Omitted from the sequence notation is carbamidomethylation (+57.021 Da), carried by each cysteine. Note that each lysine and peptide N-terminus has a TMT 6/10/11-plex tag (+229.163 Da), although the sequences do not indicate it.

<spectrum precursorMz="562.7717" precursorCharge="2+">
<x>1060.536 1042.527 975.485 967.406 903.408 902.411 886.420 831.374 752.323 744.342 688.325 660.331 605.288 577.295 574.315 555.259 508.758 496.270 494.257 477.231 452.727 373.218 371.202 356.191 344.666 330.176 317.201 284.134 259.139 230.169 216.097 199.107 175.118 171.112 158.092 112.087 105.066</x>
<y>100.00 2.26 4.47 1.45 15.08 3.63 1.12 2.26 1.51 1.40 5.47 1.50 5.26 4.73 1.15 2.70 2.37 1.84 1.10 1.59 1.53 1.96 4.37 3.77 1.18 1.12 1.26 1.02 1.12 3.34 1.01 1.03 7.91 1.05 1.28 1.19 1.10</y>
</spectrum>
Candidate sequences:
1) SCQM[Oxidation]PTR 0.98
PTMs: oxidation on M4; Elemental formula: C41[13C]4H78N13[15N]O15S2; Matched intensity: 22%; Bond coverage: 5 of 6; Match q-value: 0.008; From protein: ZU5 domain-containing protein (NEMVEDRAFT_v1g92223, A7RSW5); Organism: Nematostella vectensis; Observed mass: 1123.529 Da; Order not fixed by the main ion series: P5-T6
Fragment annotation: 112.087 = R-NH3 immonium; 158.092 = y1-NH3; 175.118 = y1; 230.169 = tag ion; 259.139 = y2-NH3; 317.201 = b1; 356.191 = y3-NH3; 373.218 = y3; 477.231 = b2; 577.295 = a3; 605.288 = b3; 688.325 = b4-CH4SO; 744.342 = y6-CH4SO; 752.323 = b4; 886.420 = b6-CH4SO

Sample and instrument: Derived from Nematostella vectensis. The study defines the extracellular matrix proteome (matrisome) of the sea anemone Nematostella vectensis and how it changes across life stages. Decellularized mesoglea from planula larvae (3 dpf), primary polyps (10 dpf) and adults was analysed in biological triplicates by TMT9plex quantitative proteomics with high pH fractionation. Sample conditions: material: decellularized mesoglea (extracellular matrix). The digest was prepared with trypsin. The experiment used Q Exactive as its mass spectrometer.